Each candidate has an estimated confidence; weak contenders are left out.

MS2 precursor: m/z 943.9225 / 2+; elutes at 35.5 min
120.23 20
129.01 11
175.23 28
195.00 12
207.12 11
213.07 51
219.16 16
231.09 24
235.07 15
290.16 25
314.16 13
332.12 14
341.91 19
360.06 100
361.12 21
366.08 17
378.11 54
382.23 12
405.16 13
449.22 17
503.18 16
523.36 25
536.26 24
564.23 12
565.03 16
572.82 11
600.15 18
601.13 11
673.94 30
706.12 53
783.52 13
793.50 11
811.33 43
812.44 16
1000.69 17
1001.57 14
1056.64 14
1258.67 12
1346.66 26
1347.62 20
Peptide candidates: {"ETFVPPTNHTYPHM(+15.99)EA": "99%"}
PTMs: oxidation on M14
Chemical formula: C84H119N21O27S
Intensity explained: 45%
Cleavages seen: 7 of 15
Protein: L-glutamate gamma-semialdehyde dehydrogenase (rocA, I7GET1)
Residues: 527-542
Species: Mycolicibacterium smegmatis
Stretches of unproven order: E1-T2, P5-Y11, E15-A16
Fragment assignments:
360.06 b3-H2O
378.11 b3
706.12 y12 2+
213.07 b2-H2O
231.09 b2
361.12 b3-H2O isotope
120.23 immonium F
600.15 y5
449.22 a4
366.08 y3
219.16 y2
503.18 y4

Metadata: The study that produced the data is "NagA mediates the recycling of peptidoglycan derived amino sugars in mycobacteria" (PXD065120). The sample material stems from Mycolicibacterium smegmatis. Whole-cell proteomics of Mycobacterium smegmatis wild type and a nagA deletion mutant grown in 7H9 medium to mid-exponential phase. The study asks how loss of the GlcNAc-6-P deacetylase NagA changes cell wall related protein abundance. Sample details: material: whole cells; medium: Middlebrook 7H9; time: mid-exponential phase (OD600 0.8); genotype: nagA deletion mutant. The protein sample was treated with trypsin for digestion. Tandem mass spectra were obtained on Orbitrap Fusion. Fragment masses are of low resolution, good to about 0.5 m/z.